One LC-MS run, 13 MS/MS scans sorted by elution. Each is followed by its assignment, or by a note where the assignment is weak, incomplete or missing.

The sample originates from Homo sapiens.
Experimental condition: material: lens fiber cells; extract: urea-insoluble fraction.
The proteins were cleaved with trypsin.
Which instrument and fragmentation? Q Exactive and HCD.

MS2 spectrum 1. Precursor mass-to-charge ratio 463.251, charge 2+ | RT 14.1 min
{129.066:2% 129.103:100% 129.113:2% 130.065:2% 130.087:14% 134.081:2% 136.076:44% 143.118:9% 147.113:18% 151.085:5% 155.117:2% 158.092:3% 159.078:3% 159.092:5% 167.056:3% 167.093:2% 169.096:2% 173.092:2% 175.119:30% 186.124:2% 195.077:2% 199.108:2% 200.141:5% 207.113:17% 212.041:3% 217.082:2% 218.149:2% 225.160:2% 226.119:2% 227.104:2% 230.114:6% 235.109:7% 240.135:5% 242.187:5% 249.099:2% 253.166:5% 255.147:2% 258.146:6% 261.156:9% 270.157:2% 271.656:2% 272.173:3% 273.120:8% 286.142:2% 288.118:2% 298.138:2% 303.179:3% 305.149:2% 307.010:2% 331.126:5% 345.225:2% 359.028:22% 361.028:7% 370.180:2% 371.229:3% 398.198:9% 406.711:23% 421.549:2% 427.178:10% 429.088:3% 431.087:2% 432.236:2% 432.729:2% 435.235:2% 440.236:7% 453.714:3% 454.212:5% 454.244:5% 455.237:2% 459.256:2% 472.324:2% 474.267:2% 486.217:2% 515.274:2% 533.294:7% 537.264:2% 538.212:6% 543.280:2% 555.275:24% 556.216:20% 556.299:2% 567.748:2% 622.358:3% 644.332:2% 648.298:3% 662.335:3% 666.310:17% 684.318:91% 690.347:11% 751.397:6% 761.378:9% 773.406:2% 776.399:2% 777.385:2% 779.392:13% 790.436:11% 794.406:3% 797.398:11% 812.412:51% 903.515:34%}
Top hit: unassigned

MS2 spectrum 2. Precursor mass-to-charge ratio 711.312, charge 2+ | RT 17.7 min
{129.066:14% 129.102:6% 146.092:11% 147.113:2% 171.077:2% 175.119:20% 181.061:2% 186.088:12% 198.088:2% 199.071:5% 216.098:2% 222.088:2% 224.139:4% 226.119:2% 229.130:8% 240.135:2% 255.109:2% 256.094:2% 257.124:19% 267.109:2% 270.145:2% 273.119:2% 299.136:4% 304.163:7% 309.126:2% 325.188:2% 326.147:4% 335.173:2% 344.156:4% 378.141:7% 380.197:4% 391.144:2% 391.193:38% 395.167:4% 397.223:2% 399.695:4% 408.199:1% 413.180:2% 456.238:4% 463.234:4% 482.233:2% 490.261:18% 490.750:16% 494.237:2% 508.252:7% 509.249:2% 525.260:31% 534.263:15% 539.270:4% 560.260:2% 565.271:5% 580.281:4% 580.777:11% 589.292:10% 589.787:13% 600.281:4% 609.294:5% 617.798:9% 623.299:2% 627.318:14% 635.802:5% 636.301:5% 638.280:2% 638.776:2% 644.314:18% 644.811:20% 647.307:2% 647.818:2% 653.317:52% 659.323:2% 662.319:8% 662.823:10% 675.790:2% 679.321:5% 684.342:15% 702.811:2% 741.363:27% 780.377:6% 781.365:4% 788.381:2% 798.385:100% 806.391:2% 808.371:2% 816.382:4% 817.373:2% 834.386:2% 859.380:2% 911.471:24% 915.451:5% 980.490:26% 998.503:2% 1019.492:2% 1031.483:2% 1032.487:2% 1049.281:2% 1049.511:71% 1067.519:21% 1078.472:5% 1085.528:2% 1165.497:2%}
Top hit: AGQSS(ph)LGGGHVSER
Posterior probability: 0.99
Peak assignments: 129.066: b_2, 175.119: y_1, 186.088: GQ internal, 198.088: QS-18 internal, 216.098: QS internal, 229.130: a_3, 255.109: GQS-18 internal, 257.124: b_3, 273.119: GQS internal, 304.163: y_2, 326.147: b_4-18, 344.156: b_4, 391.193: y_3, 399.695: y_8(2+), 413.180: b_5-98, 456.238: y_9(2+), 490.261: y_4, 490.750: y_10-98(2+), 534.263: y_11-98(2+), 627.318: y_5, 638.280: y_12-18(2+), 638.776: y_12-18(2+) iso1, 662.319: precursor-98(2+), 662.823: precursor-98(2+) iso1, 675.790: y_13(2+), 684.342: y_6, 741.363: y_7, 780.377: y_8-18, 781.365: y_8-17, 798.385: y_8, 834.386: b_10-98, 911.471: y_9, 980.490: y_10-98, 1067.519: y_11-98, 1078.472: y_10, 1165.497: y_11

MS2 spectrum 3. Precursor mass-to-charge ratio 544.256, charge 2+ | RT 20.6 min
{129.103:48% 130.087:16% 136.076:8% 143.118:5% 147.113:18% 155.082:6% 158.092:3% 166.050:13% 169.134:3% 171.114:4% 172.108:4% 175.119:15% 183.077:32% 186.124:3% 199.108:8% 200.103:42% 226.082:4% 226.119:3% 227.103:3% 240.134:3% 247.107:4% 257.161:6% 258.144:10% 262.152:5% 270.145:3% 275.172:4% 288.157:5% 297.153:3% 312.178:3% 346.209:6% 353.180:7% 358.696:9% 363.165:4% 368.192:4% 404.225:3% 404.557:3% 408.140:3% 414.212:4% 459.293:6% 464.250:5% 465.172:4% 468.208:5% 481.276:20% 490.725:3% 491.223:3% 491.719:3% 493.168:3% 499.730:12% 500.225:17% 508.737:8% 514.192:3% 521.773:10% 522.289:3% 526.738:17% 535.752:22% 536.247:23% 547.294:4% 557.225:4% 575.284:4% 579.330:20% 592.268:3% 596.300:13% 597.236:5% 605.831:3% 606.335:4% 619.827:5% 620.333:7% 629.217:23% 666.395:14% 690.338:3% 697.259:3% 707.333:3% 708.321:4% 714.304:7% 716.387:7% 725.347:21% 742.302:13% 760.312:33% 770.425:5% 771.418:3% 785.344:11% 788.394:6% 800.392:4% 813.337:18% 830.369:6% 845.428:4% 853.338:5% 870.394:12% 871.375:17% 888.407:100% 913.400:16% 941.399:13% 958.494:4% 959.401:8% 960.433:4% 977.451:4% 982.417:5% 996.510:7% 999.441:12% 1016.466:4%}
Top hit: AQYEDIAQK plus a sodium ion in place of a proton (+21.982 Da), site not determined
Posterior probability: 0.90
Peak assignments: 129.103: y_1-18, 130.087: y_1-17, 136.076: imm. Y, 147.113: y_1, 172.108: a_2, 183.077: b_2-17, 200.103: b_2, 257.161: y_2-18, 258.144: y_2-17, 275.172: y_2, 346.209: y_3, 363.165: b_3, 459.293: y_4, 499.730: y_8-18(2+), 500.225: y_8-17(2+), 508.737: y_8(2+), 596.300: y_5, 629.217: b_5, 707.333: y_6-18, 708.321: y_6-17, 714.304: a_6, 725.347: y_6, 742.302: b_6, 785.344: a_7, 813.337: b_7, 870.394: y_7-18, 871.375: y_7-17, 888.407: y_7, 913.400: a_8, 941.399: b_8, 999.441: y_8-17, 1016.466: y_8

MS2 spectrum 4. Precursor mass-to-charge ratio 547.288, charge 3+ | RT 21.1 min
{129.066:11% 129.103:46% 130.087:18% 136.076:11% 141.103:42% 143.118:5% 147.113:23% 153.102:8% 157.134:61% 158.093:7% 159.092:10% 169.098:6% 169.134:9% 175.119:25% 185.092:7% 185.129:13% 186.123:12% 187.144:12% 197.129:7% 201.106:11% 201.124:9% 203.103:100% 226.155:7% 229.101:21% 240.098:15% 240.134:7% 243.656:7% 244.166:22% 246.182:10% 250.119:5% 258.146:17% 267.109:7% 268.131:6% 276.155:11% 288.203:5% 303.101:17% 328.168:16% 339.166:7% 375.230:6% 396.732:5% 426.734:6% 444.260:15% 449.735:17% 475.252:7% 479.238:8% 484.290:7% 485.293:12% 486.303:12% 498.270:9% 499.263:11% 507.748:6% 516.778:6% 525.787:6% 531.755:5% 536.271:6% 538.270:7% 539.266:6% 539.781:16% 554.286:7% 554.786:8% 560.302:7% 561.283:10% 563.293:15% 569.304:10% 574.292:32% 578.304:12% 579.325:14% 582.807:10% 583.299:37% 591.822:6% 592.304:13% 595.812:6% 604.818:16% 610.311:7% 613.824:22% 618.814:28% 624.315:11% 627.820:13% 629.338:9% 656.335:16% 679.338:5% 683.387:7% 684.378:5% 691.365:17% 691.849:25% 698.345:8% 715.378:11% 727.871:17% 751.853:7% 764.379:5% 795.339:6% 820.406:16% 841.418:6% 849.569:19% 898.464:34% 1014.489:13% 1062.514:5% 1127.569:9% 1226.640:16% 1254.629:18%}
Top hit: (cam)-KPMVLGHEASGTVEK
Posterior probability: 0.65
Not ruled out: K(cam)PMVLGHEASGTVEK (confidence 0.25)
Peak assignments (best match): 129.103: y_1-18, 130.087: y_1-17, 147.113: y_1, 186.123: b_1, 258.146: y_2-18, 276.155: y_2, 328.168: PMV internal, 375.230: y_3, 475.252: b_8(2+), 479.238: y_9(2+), 507.748: y_10(2+), 554.286: b_10(2+), 554.786: b_10(2+) iso1, 604.818: y_12-18(2+), 613.824: y_12(2+), 624.315: b_12-18(2+), 679.338: y_13(2+), 683.387: b_6, 691.365: y_7, 727.871: y_14(2+), 820.406: y_8, 1014.489: y_10, 1127.569: y_11, 1226.640: y_12

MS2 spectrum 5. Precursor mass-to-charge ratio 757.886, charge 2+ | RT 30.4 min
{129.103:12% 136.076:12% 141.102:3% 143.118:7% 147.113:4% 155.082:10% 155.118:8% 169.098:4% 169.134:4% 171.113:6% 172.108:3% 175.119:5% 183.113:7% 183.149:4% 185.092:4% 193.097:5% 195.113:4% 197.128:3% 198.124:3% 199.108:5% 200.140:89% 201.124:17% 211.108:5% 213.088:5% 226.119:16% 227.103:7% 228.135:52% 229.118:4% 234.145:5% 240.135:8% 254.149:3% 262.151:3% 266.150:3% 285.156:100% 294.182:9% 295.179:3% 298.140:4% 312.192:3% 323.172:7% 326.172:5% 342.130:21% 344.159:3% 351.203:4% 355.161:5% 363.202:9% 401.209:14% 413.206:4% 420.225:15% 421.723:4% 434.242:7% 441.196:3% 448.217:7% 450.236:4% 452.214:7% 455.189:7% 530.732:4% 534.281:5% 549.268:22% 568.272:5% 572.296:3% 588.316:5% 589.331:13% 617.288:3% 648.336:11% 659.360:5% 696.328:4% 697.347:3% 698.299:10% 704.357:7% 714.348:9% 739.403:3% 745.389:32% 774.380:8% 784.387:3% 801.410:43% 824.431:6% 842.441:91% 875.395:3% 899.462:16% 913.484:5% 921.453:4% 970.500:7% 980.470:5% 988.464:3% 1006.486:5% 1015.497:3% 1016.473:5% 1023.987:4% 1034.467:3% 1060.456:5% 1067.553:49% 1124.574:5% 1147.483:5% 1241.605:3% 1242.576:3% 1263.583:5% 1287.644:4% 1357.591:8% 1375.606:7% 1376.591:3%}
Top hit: (cam)-AVGYPGAPPPAADFK
Posterior probability: 0.70
Peak assignments: 129.103: y_1-18, 136.076: imm. Y, 141.102: AP-28 internal, 147.113: y_1, 155.082: PG internal, 169.098: AP internal, 195.113: PP internal, 200.140: a_2, 226.119: PGA internal, 228.135: b_2, 240.135: PAA internal, 266.150: APP internal, 285.156: b_3, 294.182: y_2, 323.172: PGAP internal, 355.161: PAAD internal, 363.202: APPP internal, 420.225: a_4, 421.723: y_8(2+), 434.242: PPPAA internal, 448.217: b_4, 452.214: PPAAD internal, 534.281: y_11(2+), 549.268: PPPAAD internal, 648.336: y_6, 745.389: y_7, 824.431: y_8-18, 842.441: y_8, 913.484: y_9, 970.500: y_10, 1067.553: y_11, 1287.644: y_13

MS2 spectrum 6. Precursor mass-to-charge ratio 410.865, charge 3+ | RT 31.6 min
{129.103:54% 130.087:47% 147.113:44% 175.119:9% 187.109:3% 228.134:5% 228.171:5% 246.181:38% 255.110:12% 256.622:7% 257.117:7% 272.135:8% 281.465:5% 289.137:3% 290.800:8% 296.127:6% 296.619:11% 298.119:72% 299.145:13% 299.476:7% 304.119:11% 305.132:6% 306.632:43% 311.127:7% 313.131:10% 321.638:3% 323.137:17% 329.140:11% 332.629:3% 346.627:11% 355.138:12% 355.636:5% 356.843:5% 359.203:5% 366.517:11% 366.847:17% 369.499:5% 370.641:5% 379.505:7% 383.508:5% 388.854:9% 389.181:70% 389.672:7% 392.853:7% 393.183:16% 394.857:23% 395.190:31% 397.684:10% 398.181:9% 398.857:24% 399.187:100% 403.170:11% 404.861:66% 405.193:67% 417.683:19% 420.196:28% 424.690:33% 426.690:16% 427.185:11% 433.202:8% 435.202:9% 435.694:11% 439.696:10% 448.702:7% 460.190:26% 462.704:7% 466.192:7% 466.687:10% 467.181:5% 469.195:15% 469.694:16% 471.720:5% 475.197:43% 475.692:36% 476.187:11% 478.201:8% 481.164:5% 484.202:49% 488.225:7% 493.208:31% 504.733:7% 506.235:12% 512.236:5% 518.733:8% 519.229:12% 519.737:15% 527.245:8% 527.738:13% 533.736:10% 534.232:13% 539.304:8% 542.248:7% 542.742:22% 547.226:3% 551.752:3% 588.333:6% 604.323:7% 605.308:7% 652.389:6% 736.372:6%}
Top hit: no confident match

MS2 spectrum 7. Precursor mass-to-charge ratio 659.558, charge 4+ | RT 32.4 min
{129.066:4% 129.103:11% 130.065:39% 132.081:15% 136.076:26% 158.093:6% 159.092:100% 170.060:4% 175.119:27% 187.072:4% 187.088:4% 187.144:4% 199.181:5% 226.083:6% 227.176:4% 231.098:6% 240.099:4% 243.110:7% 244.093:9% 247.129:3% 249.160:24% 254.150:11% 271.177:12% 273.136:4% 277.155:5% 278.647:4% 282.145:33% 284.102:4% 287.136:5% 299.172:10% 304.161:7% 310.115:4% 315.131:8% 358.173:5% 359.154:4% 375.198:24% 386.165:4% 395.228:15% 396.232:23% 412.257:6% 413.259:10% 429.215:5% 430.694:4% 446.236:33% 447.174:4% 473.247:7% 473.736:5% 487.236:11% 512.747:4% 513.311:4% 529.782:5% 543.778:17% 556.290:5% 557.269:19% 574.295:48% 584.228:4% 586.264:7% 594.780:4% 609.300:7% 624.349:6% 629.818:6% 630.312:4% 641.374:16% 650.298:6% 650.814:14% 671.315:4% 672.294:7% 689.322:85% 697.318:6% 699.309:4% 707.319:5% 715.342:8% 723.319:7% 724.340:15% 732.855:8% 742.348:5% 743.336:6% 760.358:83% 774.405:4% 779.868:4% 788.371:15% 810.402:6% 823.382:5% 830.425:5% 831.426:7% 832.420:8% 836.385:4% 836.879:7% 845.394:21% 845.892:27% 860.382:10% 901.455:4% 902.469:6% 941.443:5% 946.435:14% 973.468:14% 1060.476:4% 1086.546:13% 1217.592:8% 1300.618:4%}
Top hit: LYN(deam)GHHHLLMTEQNWAN(deam)QAAER
Posterior probability: 0.95
Peak assignments: 136.076: imm. Y, 158.093: y_1-17, 159.092: imm. W, 175.119: y_1, 187.072: AN(deam) internal, 199.181: LL-28 internal, 227.176: LL internal, 231.098: TE internal, 243.110: QN internal, 244.093: N(deam)Q internal, 249.160: a_2, 277.155: b_2, 278.647: y_5-18(2+), 287.136: y_2-17, 304.161: y_2, 310.115: N(deam)GH internal, 315.131: AN(deam)Q internal, 358.173: y_3-17, 359.154: TEQ internal, 375.198: y_3, 386.165: AN(deam)QA internal, 430.694: b_7(2+), 446.236: y_4, 447.174: N(deam)GHH internal, 487.236: b_8(2+), 543.778: b_9(2+), 556.290: y_5-18, 557.269: y_5-17, 574.295: y_5, 586.264: b_5, 594.780: y_10(2+), 609.300: b_10(2+), 650.814: b_11-18(2+), 671.315: y_6-18, 672.294: y_6-17, 689.322: y_6, 715.342: b_12-18(2+), 723.319: b_6, 724.340: b_12(2+), 742.348: y_7-18, 743.336: y_7-17, 760.358: y_7, 788.371: b_13(2+), 836.385: b_14-18(2+), 836.879: b_14-17(2+), 845.394: b_14(2+), 845.892: b_14(2+) iso1, 860.382: b_7, 946.435: y_8, 973.468: b_8, 1060.476: y_9, 1086.546: b_9, 1217.592: b_10, 1300.618: b_11-18

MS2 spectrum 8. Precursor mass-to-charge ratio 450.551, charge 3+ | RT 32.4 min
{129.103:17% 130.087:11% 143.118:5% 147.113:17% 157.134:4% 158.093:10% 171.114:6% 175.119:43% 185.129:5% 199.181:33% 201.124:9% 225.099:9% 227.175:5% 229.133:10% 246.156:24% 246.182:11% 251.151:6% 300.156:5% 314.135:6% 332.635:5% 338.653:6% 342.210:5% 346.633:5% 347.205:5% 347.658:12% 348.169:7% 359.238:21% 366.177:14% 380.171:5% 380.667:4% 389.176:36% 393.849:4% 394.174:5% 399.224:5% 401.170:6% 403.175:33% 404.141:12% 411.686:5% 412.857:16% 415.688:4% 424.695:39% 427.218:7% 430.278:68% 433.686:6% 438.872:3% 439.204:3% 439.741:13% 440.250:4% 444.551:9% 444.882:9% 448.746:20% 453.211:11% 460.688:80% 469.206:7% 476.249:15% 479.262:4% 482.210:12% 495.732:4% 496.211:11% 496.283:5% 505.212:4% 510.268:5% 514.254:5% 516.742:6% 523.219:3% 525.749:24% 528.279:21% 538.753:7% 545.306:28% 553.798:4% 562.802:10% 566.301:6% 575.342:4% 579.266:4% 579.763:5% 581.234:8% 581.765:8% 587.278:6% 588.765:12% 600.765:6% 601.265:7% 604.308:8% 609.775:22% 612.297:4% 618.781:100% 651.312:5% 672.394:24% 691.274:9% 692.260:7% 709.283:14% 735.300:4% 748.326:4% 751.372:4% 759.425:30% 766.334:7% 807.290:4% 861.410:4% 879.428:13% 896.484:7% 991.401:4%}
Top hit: LGELAGPEDALAR with a calcium ion in place of two protons (+37.947 Da); the site is not settled
Posterior probability: 0.90
Peak assignments: 143.118: a_2, 157.134: LA-28 internal, 158.093: y_1-17, 171.114: b_2, 175.119: y_1, 185.129: LA internal, 229.133: y_2-17, 246.156: y_2, 300.156: b_3, 342.210: y_3-17, 359.238: y_3, 393.849: y_11(3+), 412.857: y_12(3+), 430.278: y_4, 433.686: y_8(2+), 444.551: precursor-18(3+), 444.882: precursor-18(3+) iso1, 460.688: y_9-17(2+), 469.206: y_9(2+), 516.742: y_10-18(2+), 525.749: y_10(2+), 528.279: y_5-17, 545.306: y_5, 609.775: y_12-18(2+), 618.781: y_12(2+), 991.401: b_10

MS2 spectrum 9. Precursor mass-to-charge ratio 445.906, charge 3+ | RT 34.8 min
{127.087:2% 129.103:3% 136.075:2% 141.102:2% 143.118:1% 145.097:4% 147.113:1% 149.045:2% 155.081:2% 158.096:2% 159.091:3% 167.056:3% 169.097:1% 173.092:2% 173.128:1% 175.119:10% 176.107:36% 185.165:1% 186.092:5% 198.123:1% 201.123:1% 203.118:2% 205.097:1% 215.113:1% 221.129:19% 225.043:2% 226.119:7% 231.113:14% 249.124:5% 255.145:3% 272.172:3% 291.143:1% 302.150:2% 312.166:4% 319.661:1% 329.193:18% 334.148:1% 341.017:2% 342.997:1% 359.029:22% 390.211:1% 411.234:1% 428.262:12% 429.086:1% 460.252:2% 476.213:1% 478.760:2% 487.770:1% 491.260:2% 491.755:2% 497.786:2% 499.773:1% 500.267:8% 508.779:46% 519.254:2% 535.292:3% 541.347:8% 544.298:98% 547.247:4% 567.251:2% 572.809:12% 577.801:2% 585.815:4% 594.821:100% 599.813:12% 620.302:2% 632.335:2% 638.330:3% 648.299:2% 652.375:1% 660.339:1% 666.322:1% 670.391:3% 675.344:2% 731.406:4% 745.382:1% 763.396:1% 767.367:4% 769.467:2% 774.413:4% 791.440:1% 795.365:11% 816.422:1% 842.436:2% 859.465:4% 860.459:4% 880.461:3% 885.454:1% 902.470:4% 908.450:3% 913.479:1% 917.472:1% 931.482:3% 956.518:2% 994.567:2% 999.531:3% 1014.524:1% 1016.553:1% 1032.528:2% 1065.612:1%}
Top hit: no peptide assigned

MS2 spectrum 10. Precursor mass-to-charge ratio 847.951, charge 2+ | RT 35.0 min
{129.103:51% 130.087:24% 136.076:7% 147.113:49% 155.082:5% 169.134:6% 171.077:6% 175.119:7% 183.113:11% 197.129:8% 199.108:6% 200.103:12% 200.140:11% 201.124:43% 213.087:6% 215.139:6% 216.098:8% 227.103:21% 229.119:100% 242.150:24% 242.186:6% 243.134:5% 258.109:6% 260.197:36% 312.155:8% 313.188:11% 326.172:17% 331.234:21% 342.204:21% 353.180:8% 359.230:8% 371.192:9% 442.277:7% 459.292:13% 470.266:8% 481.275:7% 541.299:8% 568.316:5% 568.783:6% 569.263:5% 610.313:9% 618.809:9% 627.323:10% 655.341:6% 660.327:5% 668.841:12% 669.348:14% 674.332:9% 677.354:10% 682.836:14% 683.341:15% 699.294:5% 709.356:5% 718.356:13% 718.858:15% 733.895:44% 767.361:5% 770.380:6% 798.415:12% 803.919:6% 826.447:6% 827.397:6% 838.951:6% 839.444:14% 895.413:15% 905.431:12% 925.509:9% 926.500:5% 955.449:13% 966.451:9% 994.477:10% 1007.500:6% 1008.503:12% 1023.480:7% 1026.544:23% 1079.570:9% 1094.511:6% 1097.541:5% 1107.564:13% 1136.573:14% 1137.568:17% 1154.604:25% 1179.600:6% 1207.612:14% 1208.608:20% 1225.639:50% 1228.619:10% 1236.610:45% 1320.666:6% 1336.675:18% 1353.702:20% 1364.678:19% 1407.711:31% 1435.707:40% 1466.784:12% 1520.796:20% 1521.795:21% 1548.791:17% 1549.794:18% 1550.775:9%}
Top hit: VELQAQTTTLEQAIK with a sodium ion in place of a proton (+21.982 Da) (unlocalised)
Posterior probability: 0.90
Peak assignments: 129.103: y_1-18, 130.087: y_1-17, 147.113: y_1, 197.129: TL-18 internal, 200.103: QA internal, 201.124: a_2, 215.139: TL internal, 229.119: b_2, 242.150: LQ internal, 242.186: y_2-18, 243.134: EL internal, 260.197: y_2, 313.188: LQA internal, 331.234: y_3, 342.204: b_3, 353.180: ELQ-18 internal, 371.192: ELQ internal, 459.292: y_4, 470.266: b_4, 541.299: b_5, 610.313: y_5, 668.841: y_12-17(2+), 669.348: y_12-17(2+) iso1, 677.354: y_12(2+), 733.895: y_13(2+), 798.415: y_14(2+), 838.951: precursor-18(2+), 839.444: precursor-17(2+), 1026.544: y_9, 1137.568: y_10-17, 1154.604: y_10, 1208.608: y_11-17, 1225.639: y_11, 1236.610: b_11, 1336.675: y_12-17, 1353.702: y_12, 1364.678: b_12, 1407.711: a_13, 1435.707: b_13, 1466.784: y_13, 1520.796: a_14, 1521.795: a_14 iso1, 1548.791: b_14, 1549.794: b_14 iso1

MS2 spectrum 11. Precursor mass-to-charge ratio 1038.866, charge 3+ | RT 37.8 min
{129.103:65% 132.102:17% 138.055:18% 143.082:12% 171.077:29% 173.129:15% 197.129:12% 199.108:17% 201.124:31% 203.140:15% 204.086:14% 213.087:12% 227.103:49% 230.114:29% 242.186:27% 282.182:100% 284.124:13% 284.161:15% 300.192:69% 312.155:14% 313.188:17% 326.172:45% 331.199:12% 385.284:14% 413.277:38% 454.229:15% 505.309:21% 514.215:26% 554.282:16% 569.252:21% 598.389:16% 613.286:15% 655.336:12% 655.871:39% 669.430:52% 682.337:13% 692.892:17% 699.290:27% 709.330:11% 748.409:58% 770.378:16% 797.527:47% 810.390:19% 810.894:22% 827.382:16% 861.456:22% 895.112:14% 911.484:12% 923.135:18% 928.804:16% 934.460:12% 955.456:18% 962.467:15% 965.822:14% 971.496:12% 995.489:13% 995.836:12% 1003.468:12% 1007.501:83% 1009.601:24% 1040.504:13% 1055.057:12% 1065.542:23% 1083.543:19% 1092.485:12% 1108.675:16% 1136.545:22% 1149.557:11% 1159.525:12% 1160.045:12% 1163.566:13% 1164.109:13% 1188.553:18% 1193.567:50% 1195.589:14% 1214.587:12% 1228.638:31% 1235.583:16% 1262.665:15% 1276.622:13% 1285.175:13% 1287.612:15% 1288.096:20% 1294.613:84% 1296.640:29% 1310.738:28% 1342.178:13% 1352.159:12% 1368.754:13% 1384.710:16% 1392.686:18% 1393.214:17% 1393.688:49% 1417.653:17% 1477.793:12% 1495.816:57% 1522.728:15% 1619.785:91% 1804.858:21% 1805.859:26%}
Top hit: LSVLKGAKPDVSNGQPEVTGEPVELNTQAL and an aluminium ion in place of three protons (+23.958 Da), position not fixed by the fragments
Posterior probability: 0.90
Peak assignments: 132.102: y_1, 173.129: a_2, 201.124: b_2, 203.140: y_2, 282.182: b_3-18, 284.124: GEP internal, 300.192: b_3, 312.155: PDV internal, 313.188: y_3-18, 326.172: EPV internal, 331.199: y_3, 385.284: a_4, 413.277: b_4, 505.309: b_10(2+), 598.389: b_6, 669.430: b_7, 797.527: b_8, 1009.601: b_10, 1108.675: b_11, 1164.109: b_23(2+), 1214.587: y_23-18(2+), 1228.638: b_24(2+), 1276.622: b_25-17(2+), 1285.175: b_25(2+), 1287.612: y_25(2+), 1342.178: b_26(2+), 1392.686: b_27(2+), 1477.793: b_15-17, 1805.859: y_17

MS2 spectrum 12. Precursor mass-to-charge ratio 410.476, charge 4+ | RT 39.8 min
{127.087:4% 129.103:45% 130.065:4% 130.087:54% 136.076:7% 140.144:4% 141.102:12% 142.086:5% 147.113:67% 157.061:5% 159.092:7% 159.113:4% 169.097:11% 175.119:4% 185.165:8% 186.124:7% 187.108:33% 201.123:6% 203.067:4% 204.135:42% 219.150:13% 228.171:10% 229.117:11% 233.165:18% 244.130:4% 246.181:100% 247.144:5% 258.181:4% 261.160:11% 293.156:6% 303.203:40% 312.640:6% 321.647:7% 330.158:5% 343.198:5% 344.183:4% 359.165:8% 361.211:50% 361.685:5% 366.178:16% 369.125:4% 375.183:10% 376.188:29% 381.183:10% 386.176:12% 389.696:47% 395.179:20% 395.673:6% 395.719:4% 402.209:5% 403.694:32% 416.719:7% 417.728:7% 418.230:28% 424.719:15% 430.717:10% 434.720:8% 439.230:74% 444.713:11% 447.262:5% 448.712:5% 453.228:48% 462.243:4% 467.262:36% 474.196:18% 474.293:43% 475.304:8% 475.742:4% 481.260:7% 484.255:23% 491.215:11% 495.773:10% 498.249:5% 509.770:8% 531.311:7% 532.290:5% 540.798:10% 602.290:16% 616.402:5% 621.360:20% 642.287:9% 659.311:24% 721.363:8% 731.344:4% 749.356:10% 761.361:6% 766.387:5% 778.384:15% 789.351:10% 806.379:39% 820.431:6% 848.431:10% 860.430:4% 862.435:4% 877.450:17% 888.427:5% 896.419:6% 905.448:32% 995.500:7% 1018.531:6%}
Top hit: SDRDK(cam)FVIFLDVK
Posterior probability: 0.65
Peak assignments: 129.103: y_1-18, 130.087: y_1-17, 147.113: y_1, 201.123: LD-28 internal, 203.067: b_2, 219.150: FV-28 internal, 228.171: y_2-18, 229.117: LD internal, 233.165: IF-28 internal, 246.181: y_2, 247.144: FV internal, 261.160: IF internal, 321.647: b_5-17(2+), 330.158: b_5(2+), 343.198: y_3-18, 344.183: y_3-17, 359.165: b_3, 361.211: y_3, 376.188: FLD internal, 395.179: b_6-17(2+), 403.694: b_6(2+), 444.713: b_7-17(2+), 453.228: b_7(2+), 474.196: b_4, 474.293: y_4, 509.770: b_8(2+), 621.360: y_5, 642.287: b_5-17, 659.311: b_5, 778.384: a_6, 789.351: b_6-17, 806.379: b_6, 877.450: a_7, 888.427: b_7-17, 905.448: b_7, 1018.531: b_8

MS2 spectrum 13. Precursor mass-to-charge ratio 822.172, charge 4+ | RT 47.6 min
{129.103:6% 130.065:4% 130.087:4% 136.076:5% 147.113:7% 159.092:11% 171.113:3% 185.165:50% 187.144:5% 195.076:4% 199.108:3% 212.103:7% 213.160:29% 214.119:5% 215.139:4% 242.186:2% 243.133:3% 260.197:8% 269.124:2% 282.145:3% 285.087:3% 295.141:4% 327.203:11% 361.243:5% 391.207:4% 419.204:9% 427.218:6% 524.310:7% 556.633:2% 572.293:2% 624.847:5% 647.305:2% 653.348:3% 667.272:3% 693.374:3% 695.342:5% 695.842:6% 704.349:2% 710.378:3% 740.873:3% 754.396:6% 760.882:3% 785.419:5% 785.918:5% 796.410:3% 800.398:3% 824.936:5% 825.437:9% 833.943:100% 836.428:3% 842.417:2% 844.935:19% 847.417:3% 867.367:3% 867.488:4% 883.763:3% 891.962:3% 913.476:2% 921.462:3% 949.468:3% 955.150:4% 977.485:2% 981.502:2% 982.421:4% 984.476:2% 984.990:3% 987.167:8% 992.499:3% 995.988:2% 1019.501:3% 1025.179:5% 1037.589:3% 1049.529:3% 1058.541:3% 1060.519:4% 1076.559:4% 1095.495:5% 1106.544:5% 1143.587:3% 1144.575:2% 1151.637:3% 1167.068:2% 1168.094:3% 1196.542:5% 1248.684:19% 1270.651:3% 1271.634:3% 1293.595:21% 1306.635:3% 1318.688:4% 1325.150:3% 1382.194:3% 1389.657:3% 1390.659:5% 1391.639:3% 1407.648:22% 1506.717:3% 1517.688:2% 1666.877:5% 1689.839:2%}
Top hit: IVNPTLDSLTLEWDPPSHPNGILTEYTLK with a sodium ion in place of a proton (+21.982 Da) (unlocalised)
Posterior probability: 0.90
Peak assignments: 129.103: y_1-18, 130.087: y_1-17, 136.076: imm. Y, 147.113: y_1, 159.092: imm. W, 171.113: GI internal, 185.165: a_2, 187.144: TL-28 internal, 199.108: PT internal, 212.103: NP internal, 213.160: b_2, 214.119: VN internal, 215.139: TL internal, 242.186: y_2-18, 260.197: y_2, 269.124: PNG internal, 282.145: PPS internal, 327.203: b_3, 361.243: y_3, 419.204: PPSH internal, 427.218: PTLD internal, 524.310: y_4, 624.847: y_11(2+), 653.348: y_5, 693.374: y_12(2+), 754.396: y_6, 785.419: y_14(2+), 785.918: y_14(2+) iso1, 824.936: y_15-18(2+), 825.437: y_15-17(2+), 833.943: y_15(2+), 867.488: y_7, 987.167: y_26(3+), 1019.501: b_18(2+), 1025.179: y_27(3+), 1037.589: y_9, 1151.637: y_10, 1167.068: y_20(2+), 1248.684: y_11, 1318.688: b_12, 1666.877: y_15